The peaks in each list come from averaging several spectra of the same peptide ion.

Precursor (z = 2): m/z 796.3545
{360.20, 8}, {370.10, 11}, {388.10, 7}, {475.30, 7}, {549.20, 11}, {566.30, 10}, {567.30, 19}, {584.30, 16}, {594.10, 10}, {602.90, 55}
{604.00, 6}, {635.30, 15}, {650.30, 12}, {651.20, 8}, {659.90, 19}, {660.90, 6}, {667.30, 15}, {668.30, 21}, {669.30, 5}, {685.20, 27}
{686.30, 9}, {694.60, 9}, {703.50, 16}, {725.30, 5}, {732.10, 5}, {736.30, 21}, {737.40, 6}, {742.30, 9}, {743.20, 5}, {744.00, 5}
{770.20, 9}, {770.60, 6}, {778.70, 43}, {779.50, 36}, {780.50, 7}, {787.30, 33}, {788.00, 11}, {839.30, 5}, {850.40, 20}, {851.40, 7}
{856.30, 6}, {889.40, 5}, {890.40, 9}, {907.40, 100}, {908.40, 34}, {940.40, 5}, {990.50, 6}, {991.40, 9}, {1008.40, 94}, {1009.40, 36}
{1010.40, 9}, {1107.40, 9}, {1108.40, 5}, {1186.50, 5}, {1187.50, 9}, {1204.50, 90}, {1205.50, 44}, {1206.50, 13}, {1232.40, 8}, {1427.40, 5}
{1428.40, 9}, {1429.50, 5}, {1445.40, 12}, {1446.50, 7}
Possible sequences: {"GESNPVTGNTC(cam)DNVK": "very high, 99%"}
Formula: C62H102N20O27S | Calculated mass: 1590.6944 Da | Protein: Outer membrane protein A (ompA, P0A910)
Ions assigned: y(3) at 360.20, b(4)-H2O at 370.10, b(4) at 388.10, y(4) at 475.30, b(6)-H2O at 566.30, b(6)-NH3 at 567.30, b(6) at 584.30, y(11)(2+) at 602.90, y(5) at 635.30, y(12)(2+) at 659.90, b(7)-H2O at 667.30, b(7)-NH3 at 668.30, b(7)-NH3+i at 669.30, b(7) at 685.20, b(7)+i at 686.30, y(13)(2+) at 703.50, b(8)-NH3 at 725.30, y(6) at 736.30, y(6)+i at 737.40, b(8) at 742.30, b(8)+i at 743.20, p-H2O(2+) at 787.30, b(9)-NH3 at 839.30, y(7) at 850.40, y(7)+i at 851.40, b(9) at 856.30, y(8)-H2O at 889.40, y(8)-NH3 at 890.40, y(8) at 907.40, y(8)+i at 908.40, b(10)-NH3 at 940.40, y(9)-H2O at 990.50, y(9)-NH3 at 991.40, y(9) at 1008.40, y(9)+i at 1009.40, y(10) at 1107.40, y(10)+i at 1108.40, y(11)-H2O at 1186.50, y(11)-NH3 at 1187.50, y(11) at 1204.50, y(11)+i at 1205.50, b(12) at 1232.40

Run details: Sample organism: Escherichia coli. Fragmentation type: CID. Fragment masses are of low resolution, good to about 0.5 m/z.